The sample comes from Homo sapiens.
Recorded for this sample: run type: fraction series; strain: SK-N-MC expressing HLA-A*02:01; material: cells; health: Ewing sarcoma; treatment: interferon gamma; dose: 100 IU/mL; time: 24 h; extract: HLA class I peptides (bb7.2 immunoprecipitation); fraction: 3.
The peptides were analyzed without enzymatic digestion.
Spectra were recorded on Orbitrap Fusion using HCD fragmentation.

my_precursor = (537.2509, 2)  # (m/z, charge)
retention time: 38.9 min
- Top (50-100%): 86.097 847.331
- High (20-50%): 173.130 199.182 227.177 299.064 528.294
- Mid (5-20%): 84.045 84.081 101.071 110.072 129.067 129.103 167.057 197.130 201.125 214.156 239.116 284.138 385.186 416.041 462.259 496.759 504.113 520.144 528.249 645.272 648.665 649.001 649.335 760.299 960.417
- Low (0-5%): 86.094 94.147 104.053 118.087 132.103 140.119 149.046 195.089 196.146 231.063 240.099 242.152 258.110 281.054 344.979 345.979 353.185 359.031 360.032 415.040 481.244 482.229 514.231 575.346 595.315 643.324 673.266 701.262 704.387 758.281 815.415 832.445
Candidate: ILSDMETHGA
Reliability: 99%
Modifications: none; Elemental formula: C44H72N12O17S; Precursor mass error: +1.2 ppm; Cleavages seen: 7 of 9; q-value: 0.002; Protein match: Pappalysin-1 (PAPPA, Q13219); Location: 268-277; Species: Homo sapiens; Measured neutral mass: 1072.487 Da; Order not fixed by the main ion series: H8-A10
Assignments:
84.045: imm(E-H2O)
86.097: imm(L/I)
104.053: imm(M)
110.072: imm(H)
129.067: y2-H2O
173.130: LS-CO internal
195.089: HG internal
199.182: a2
201.125: LS internal
227.177: b2
239.116: TH internal
284.138: y3
385.186: y4
514.231: y5
528.249: p-H2O++
645.272: y6
760.299: y7
847.331: y8
960.417: y9
Likely also present: QIQEIKESV, charge 2, m/z 537.30; its peaks: y1 118.087, b2 242.152, y4 462.259, y5 575.346, y6 704.387, y7 832.445